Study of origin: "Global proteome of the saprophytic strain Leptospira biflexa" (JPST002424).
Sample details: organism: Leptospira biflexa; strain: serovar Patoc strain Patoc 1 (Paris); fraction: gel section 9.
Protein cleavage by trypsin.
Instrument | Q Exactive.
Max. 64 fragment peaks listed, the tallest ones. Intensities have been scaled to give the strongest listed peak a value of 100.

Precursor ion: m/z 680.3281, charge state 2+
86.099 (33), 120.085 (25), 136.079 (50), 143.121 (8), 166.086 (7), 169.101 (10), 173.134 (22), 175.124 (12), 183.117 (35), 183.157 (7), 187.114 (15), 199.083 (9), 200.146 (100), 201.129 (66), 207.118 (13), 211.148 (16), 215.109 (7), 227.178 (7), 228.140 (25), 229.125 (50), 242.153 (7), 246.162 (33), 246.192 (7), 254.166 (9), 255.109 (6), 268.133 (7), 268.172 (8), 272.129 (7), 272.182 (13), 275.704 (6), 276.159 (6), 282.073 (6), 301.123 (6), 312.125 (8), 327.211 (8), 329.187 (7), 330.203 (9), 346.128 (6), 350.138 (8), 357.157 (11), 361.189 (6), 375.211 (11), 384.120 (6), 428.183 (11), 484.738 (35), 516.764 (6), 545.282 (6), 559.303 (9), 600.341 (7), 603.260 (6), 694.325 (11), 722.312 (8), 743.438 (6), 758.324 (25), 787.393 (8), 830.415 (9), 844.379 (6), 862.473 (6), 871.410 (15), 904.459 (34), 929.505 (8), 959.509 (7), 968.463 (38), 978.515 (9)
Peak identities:
201.13 → a2+
229.13 → b2+
136.08 → Imm-Y
968.46 → y8+
484.74 → y8++
904.46 → y8-CH4SO+
246.16 → y2+
86.10 → Imm-L/I
758.32 → y6+
871.41 → y7+
175.12 → y1+
694.33 → y6-CH4SO+
350.14 → int. YDA
361.19 → y3+
ID: DLYPLSM(ox)YDAR
Probability: 99%
Formula: C60H90N14O20S
Calculated monoisotopic mass: 1358.6177 Da
Precursor mass error: +17.6 ppm
Bond coverage: 7 of 10
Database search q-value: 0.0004
Stretches of unproven order: D1-L2, S6-Y8